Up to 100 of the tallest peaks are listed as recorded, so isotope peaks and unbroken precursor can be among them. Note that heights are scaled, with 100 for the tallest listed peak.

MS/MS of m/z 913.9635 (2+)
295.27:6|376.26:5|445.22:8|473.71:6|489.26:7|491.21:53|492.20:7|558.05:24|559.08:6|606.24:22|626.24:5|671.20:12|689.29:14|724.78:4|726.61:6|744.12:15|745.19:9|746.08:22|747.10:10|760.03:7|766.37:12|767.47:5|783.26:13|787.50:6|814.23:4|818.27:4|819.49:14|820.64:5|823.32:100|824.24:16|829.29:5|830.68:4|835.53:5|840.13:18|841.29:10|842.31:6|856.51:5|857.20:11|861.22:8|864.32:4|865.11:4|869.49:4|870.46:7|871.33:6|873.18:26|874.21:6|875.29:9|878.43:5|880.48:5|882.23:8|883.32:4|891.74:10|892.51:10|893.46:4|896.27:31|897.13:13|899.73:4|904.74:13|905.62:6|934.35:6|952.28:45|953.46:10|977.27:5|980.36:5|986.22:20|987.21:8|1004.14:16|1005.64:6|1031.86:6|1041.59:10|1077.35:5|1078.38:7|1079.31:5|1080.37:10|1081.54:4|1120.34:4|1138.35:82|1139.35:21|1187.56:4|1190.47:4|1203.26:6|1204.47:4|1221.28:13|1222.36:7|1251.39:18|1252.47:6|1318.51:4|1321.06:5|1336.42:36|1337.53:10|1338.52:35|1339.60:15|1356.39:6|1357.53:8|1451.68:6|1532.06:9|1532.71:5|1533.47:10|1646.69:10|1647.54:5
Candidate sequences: {"YVLLSIWEGC[Carbamidomethyl]DPVNR[Label:13C(6)]": "very strong"}
Modified residues: carbamidomethylation on C10 and a heavy SILAC label on R15; Chemical formula: C76[13C]6H125N21O24S; Monoisotopic mass: 1825.9128 Da; Precursor error: -0.2 ppm; Explained intensity: 54%; Bonds covered: 12 of 14; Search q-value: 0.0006; Residues whose order the peaks leave open: Y1-V2, P12-V13
Explained peaks: 491.21 is y4, 606.24 is y5, 766.37 is y6, 823.32 is y7, 952.28 is y8, 1138.35 is y9, 1251.39 is y10, 626.24 is y10^2, 1338.52 is y11, 1451.68 is y12, 783.26 is y13^2, 489.26 is b4, 689.29 is b6, 875.29 is b7, 1336.42 is b11, 1532.71 is b13, 1646.69 is b14, 934.35 is y8-18, 1120.34 is y9-18, 558.05 is b5-18, 671.20 is b6-18, 1318.51 is b11-18, 904.74 is p-18^2, 492.20 is y4 isotope, 559.08 is b5-18 isotope, 767.47 is y6 isotope, 824.24 is y7 isotope, 953.46 is y8 isotope, 1139.35 is y9 isotope, 1252.47 is y10 isotope, 1337.53 is b11 isotope, 1339.60 is y11 isotope, 1647.54 is b14 isotope

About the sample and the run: The sample material stems from Mus musculus. The study asks which proteins are induced by TGFβ in the mouse pituitary cell line TtT/GF, which has folliculostellate and pericyte-like properties. SILAC was used: vehicle-treated cells in light medium were mixed with heavy-labelled cells treated with TGFβ or with the TGFβ receptor I inhibitor SB431542, in three experiments, with fractionated samples measured twice. Protease for the digest: trypsin. Spectrometer: LTQ Orbitrap. Fragment tolerance: 0.5 m/z.